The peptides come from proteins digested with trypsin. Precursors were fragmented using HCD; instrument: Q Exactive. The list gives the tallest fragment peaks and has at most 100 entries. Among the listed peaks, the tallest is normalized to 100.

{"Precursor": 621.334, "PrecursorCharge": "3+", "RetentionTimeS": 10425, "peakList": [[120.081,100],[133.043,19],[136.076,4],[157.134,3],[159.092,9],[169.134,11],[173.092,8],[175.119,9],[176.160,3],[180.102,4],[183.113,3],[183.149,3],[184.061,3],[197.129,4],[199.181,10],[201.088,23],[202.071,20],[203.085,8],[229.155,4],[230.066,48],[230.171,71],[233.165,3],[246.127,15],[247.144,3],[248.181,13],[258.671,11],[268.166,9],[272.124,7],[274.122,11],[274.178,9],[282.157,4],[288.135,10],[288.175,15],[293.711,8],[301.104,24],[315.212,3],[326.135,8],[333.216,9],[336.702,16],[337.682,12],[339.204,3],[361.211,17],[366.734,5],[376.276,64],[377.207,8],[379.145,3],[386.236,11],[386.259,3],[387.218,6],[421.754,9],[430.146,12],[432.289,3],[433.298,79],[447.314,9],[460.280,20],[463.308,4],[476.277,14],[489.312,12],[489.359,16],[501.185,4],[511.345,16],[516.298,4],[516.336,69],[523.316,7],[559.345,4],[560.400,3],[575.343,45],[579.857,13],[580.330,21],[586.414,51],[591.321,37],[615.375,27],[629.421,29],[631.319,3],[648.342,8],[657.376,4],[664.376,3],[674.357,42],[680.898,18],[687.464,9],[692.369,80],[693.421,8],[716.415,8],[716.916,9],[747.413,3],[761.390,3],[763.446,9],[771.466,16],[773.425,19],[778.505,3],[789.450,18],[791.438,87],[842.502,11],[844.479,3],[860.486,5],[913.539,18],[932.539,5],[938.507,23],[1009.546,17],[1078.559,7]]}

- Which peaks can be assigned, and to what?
  120.081 = imm F, 133.043 = imm C(cam), 230.171 = intact tag, 282.157 = y3-NH3++, 333.216 = a1, 361.211 = b1, 376.276 = y1, 379.145 = FAC(cam) internal, 432.289 = a2, 433.298 = y2, 460.280 = b2, 516.336 = y3-CH4SO, 580.330 = y3, 591.321 = b3, 629.421 = y4-CH4SO, 664.376 = a4, 674.357 = b4-H2O, 692.369 = b4, 693.421 = y4, 763.446 = a5, 773.425 = b5-H2O, 789.450 = y5-CH4SO, 791.438 = b5, 860.486 = y6-CH4SO, 938.507 = b6, 1009.546 = b7

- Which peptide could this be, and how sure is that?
  (tmt)-MVMTVFAC(cam)LM(ox)GK(tmt)
Assignment confidence: near certain